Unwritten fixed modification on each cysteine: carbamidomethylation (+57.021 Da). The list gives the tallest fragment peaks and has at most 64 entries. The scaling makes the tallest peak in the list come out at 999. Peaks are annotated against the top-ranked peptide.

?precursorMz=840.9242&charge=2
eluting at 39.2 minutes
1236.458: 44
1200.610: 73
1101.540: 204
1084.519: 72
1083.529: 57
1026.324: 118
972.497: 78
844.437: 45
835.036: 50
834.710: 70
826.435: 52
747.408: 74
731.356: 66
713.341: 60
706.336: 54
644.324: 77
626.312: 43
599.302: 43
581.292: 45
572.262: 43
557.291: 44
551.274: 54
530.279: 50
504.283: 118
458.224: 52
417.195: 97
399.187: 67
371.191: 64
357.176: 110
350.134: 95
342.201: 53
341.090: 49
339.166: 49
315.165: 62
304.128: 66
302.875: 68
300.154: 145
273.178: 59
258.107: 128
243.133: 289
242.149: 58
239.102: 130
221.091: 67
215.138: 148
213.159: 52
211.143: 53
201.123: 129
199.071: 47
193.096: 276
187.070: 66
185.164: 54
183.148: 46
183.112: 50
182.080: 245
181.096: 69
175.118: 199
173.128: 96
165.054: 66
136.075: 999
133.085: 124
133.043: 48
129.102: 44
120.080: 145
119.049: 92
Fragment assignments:
imm. Y: 136.075
a2: 173.128
y1: 182.080
b2-H2O: 183.112
int VL-CO: 185.164
int EG: 187.070
b2: 201.123
int VL: 213.159
int EL-CO: 215.138
y2-H2O: 221.091
y2: 239.102
int LQ: 242.149
int EL: 243.133
int QE: 258.107
int LEG: 300.154
int LNS: 315.165
int ELN-H2O: 339.166
int EVL: 342.201
y3-H2O: 350.134
int ELN: 357.176
int LQE: 371.191
b4-H2O: 399.187
b4: 417.195
int SLQE: 458.224
b5: 530.279
b6-H2O: 626.312
b6: 644.324
b7-H2O: 713.341
b7: 731.356
b8-H2O: 826.435
b8: 844.437
b9: 972.497
b10-H2O: 1083.529
b10-NH3: 1084.519
b10: 1101.540
b11: 1200.610
ID: LSSELNSLQEVLEGY (prob. 0.90)
Modifications: none
Elemental formula: C73H117N17O28
Mass error: +5.0 ppm
Explained intensity: 65%
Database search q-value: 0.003
Precursor neutral mass: 1679.834 Da
Termini: one end was not made by the enzyme

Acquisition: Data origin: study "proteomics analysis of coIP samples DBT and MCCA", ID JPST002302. The sample was obtained from Mus musculus. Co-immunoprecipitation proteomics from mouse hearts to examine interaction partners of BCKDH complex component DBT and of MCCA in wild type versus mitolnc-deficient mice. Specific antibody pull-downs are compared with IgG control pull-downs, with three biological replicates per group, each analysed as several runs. Experimental condition: genotype: wild type; treatment: anti-MCCA antibody pull-down. Peptides were produced with trypsin as the protease. Spectra were acquired by HCD fragmentation; the instrument was Q Exactive.